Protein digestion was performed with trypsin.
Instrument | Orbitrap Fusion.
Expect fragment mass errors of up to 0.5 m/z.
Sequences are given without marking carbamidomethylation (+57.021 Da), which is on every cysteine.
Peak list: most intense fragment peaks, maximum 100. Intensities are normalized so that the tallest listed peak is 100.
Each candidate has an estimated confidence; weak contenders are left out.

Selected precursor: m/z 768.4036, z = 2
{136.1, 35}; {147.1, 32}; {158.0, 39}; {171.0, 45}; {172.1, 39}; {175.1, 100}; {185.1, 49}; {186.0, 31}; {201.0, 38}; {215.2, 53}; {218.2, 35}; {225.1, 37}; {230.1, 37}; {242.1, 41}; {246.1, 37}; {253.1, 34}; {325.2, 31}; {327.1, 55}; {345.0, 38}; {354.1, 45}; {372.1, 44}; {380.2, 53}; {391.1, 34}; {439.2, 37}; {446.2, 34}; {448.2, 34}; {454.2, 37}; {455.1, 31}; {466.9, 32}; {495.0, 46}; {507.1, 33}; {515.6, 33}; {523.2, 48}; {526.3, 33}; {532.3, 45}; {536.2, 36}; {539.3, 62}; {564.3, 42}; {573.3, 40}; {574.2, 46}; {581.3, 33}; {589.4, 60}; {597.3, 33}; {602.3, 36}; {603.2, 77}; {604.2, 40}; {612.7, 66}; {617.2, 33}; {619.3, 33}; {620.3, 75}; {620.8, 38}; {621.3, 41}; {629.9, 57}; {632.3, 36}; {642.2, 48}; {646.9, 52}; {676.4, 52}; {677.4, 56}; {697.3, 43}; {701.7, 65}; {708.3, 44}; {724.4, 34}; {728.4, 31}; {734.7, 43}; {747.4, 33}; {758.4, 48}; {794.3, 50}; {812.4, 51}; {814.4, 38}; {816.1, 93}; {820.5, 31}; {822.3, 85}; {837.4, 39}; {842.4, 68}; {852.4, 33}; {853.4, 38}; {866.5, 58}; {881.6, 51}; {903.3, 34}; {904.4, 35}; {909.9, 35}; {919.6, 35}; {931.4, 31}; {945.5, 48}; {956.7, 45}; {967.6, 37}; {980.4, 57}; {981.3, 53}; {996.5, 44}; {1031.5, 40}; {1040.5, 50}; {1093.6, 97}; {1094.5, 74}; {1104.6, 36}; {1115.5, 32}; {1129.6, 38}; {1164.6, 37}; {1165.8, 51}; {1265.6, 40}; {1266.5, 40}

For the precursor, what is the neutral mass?
Take the m/z, subtract 1.00728, multiply what remains by 2, and you get 1534.793 Da.

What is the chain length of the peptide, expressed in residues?
Its length is 14 residues.

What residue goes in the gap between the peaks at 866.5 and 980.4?
The separation is 113.9, consistent with asparagine (N) at residue mass 114.0.

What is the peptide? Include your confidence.
* GNVTALNVFPQGYR (prob. 0.99)

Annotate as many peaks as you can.
175.1 [y1], 1093.6 [y9], 620.3 [y5], 1094.5 [y9 isotope], 539.3 [b6-NH3], 866.5 [y7], 980.4 [y8], 523.2 [y4], 372.1 [b4], 1266.5 [y11 isotope], 1265.6 [y11], 1164.6 [y10], 602.3 [y5-H2O], 136.1 [Y immonium], 253.1 [b3-H2O]

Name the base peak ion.
That peak, m/z 175.1, is y1: the last residue (R), charge 1+.